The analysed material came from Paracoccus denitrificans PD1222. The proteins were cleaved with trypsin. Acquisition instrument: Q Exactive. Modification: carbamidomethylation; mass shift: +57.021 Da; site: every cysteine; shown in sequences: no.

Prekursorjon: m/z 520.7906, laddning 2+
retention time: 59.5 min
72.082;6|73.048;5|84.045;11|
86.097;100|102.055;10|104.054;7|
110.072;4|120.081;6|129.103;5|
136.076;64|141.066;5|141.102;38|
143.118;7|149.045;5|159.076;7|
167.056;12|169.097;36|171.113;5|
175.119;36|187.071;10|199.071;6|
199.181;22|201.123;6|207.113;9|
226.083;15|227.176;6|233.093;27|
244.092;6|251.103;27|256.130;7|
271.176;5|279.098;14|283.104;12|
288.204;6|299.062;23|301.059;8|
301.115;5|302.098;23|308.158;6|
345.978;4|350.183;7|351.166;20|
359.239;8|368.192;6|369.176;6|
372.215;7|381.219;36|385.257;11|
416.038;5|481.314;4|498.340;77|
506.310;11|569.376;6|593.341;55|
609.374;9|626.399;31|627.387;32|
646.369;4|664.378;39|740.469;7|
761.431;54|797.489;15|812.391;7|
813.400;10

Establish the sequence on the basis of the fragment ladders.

Since the precursor at m/z 520.7906 has charge 2+, its neutral mass is 1039.567 Da.

y ladder (C-terminus first), start = water + proton (19.018):
y1 175.119: +156.101 = R
y2 288.204: +113.085 = L/I
y3 385.257: +97.053 = P
y4 498.340: +113.083 = L/I
y5 569.376: +71.036 = A
y6 626.399: +57.023 = G
Step from the final y ion to the whole peptide (MH+): 414.17 = a gap that this step does not resolve

b ladder as read from the N-terminus, with a proton (1.007) as the base:
b? 187.071: +186.064 = tentatively W, or A + D, or E + G, order unknown
b? 302.098: +115.027 = D

The complement of y 626.399 lies 113.08 from b 302.098: L/I

Sequence with mass gaps: <186.064>DLGALPLR. Any L could be I.

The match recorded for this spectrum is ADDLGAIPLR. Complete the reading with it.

186.064: AD, 186.064 by calculation
The peptide's calculated mass is 1039.566 Da.

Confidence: very strong, 99%
Assigned peaks:
86.097: L/I immonium
498.340: y4
175.119: y1
626.399: y6
302.098: b3
385.257: y3
187.071: b2
609.374: y6-NH3
159.076: a2
288.204: y2
569.376: y5
271.176: y2-NH3
481.314: y4-NH3
Probably co-isolated: YDPASFALR, charge 2, m/z 520.26; its peaks: b2 279.098, y3 359.239, y4 506.310, y5 593.341, y6 664.378, y7 761.431